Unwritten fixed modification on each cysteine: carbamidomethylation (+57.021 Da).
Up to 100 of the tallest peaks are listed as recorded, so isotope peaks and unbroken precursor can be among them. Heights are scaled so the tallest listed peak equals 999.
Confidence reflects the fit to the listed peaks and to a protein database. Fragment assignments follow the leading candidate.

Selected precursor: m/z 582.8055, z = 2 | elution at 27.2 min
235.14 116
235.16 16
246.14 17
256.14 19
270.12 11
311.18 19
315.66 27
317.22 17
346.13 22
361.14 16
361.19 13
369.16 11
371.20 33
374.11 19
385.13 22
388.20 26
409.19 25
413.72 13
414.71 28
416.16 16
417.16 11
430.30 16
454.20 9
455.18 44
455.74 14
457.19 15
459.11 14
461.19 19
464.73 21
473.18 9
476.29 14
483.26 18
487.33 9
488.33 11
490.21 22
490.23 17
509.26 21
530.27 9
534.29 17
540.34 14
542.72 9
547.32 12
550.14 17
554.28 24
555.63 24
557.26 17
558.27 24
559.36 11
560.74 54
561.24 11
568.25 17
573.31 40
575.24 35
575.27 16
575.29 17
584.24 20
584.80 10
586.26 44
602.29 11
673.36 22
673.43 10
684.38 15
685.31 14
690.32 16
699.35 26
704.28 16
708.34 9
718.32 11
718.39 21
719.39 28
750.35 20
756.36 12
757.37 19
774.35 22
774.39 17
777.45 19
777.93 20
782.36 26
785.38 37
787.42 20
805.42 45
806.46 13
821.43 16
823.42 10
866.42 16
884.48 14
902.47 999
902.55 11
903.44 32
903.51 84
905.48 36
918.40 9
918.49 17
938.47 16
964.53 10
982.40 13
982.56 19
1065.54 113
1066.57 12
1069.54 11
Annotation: 317.22 is y3 +IGK, 430.30 is y4 +L, 487.33 is y5 +G, 718.39 is y7 +CA, 805.42 is y8 +S, 902.47 is y9 +P, 1065.54 is y10 +Y, 787.42 is y8-H2O, 235.14 is a2, 416.16 is internal PSCA, 473.18 is internal PSCAG, 586.26 is internal PSCAGL
Best candidate: VYPSCAGLIGK
Estimated confidence: 99%
Elemental formula: C52H85N13O15S; Theoretical neutral mass: 1163.6009 Da; Mass error: -3.8 ppm; Share of listed intensity explained: 46%; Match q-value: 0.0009; Species: Caulobacter vibrioides

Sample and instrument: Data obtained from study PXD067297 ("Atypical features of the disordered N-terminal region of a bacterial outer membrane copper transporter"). Sample organism: Caulobacter vibrioides NA1000. Sample details: strain: NA1000; medium: PYE. The proteins had been digested by trypsin. MS/MS acquired on timsTOF Pro.